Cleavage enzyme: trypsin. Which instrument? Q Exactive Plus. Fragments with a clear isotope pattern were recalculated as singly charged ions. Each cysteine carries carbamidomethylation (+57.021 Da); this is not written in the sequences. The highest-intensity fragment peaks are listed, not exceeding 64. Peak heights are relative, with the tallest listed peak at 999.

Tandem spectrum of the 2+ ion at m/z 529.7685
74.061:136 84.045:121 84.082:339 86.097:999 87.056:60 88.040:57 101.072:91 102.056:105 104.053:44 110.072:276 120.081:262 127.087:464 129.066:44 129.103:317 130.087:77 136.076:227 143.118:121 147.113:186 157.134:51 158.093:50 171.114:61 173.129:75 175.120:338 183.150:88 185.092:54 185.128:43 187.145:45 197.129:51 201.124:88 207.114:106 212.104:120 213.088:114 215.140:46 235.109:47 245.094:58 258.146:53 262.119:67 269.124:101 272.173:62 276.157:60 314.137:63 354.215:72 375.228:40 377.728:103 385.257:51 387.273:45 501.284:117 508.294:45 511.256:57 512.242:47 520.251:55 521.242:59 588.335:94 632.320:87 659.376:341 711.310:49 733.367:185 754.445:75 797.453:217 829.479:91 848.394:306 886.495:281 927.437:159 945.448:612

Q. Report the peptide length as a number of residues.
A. It contains 9 residues.

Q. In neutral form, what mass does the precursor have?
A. 1057.522 Da [(m/z − 1.00728) × 2].

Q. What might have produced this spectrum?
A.
* LPDTMQTPR (confidence 99%)

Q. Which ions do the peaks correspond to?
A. Imm-T = 74.061, Imm-Q-NH3 = 84.045, Imm-L/I = 86.097, Imm-D = 88.040, Imm-Q = 101.072, Imm-M = 104.053, y1-NH3 = 158.093, y1 = 175.120, a2 = 183.150, y2 = 272.173, PDT internal = 314.137, y4 = 501.284, y5 = 632.320, y6 = 733.367, y7 = 848.394, y8-H2O = 927.437, y8 = 945.448